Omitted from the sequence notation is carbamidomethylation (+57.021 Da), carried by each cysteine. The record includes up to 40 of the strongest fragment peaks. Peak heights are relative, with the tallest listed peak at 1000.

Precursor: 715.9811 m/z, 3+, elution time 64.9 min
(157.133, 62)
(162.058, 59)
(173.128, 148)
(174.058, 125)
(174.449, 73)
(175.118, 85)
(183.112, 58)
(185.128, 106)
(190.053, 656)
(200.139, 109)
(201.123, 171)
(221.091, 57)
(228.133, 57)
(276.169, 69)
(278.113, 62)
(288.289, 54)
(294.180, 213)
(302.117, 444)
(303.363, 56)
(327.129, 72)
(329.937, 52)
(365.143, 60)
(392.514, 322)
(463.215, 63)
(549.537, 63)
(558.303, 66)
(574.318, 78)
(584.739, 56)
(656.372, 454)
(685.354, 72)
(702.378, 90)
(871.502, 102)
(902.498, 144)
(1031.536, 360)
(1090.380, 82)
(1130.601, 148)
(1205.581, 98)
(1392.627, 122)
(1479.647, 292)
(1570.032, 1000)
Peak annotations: y2 = 294.180; y5 = 685.354; y11 = 1392.627; y12 = 1479.647; b1 = 190.053; y2-H2O = 276.169; a1 = 162.058; int. YGG = 278.113; int. YGGS = 365.143
Putative peptide: (ac)-M(ox)YGGSISGEDDKYDYLFK, 0.90
Modified residues: acetylation on the N-terminus and oxidation on M1
Molecular formula: C96H136N20O34S
Calculated monoisotopic mass: 2144.9249 Da
Mass error: -1.6 ppm
Cleavages seen: 5 of 17
Protein's organism: Schistosoma mansoni
Measured neutral mass: 2144.921 Da
Order not shown by the fragments: Y2-I6, G8-Y13, D14-L16, F17-K18

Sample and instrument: Origin (species): Schistosoma mansoni. Conditions of this sample: material: esophageal fragment of adult worm; time: adult, 45 days after mouse infection. Protease for the digest: trypsin. Which instrument? Q Exactive HF.